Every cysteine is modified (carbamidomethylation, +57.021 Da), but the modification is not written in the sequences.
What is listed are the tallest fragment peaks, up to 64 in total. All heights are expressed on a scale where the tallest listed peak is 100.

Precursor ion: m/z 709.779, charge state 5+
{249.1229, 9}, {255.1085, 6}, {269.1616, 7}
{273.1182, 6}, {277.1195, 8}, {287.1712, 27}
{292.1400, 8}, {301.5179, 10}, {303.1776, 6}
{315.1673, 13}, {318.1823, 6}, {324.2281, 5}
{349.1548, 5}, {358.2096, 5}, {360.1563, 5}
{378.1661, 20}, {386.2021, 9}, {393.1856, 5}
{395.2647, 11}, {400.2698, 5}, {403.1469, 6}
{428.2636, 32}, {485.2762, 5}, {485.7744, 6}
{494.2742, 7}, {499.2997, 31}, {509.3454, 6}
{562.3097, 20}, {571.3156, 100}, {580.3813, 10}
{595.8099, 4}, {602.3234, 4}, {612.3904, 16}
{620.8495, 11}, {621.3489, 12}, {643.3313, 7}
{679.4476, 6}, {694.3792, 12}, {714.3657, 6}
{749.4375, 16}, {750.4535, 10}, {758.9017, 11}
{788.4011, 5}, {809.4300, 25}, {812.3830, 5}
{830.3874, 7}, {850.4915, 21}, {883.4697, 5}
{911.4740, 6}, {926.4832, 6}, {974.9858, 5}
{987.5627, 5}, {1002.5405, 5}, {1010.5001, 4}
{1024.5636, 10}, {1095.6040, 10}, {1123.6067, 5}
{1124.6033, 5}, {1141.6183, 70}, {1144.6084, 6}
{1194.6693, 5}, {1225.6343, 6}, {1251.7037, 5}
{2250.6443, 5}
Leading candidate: ASGVASEDIGKPIIAVANSFTEFVPGHTHLAPVGR
Conf.: 90%
Elemental formula: C159H250N44O48
Explained intensity: 80%
Cleavages seen: 16 of 34
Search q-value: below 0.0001
Order not shown by the fragments: A1-V4, S6-I9, G10-I13, I14-N18, S19-F20, P25-G26, P32-R35
Peak labels: int(FT) 249.1229 | int(ANS-H2O) 255.1085 | int(ANS) 273.1182 | int(EF) 277.1195 | a4 287.1712 | int(PGH) 292.1400 | b4 315.1673 | int(PII) 324.2281 | a5 358.2096 | int(FTE-H2O) 360.1563 | int(FTE) 378.1661 | b5 386.2021 | int(PGHT) 393.1856 | int(PIIA) 395.2647 | int(ASED) 403.1469 | y4 428.2636 | y9-H2O^2 485.2762 | y9-H2O^2 isotope 485.7744 | y9^2 494.2742 | y5 499.2997 | y11-H2O^2 562.3097 | y11^2 571.3156 | y6 612.3904 | y12^2 620.8495 | y12^2 isotope 621.3489 | int(PGHTHL) 643.3313 | y13^2 694.3792 | y7 749.4375 | y14^2 758.9017 | y15^2 809.4300 | b9-H2O 812.3830 | b9 830.3874 | y8 850.4915 | y17^2 926.4832 | y18-NH3^2 974.9858 | y9 987.5627 | y19-NH3^2 1010.5001 | y11-H2O 1123.6067 | y11-NH3 1124.6033 | y11 1141.6183 | b13 1225.6343

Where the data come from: The sample was taken from Streptomyces peucetius subsp. caesius. Proteins were subjected to digestion with trypsin. MS instrument: Q Exactive HF | fragmentation: HCD.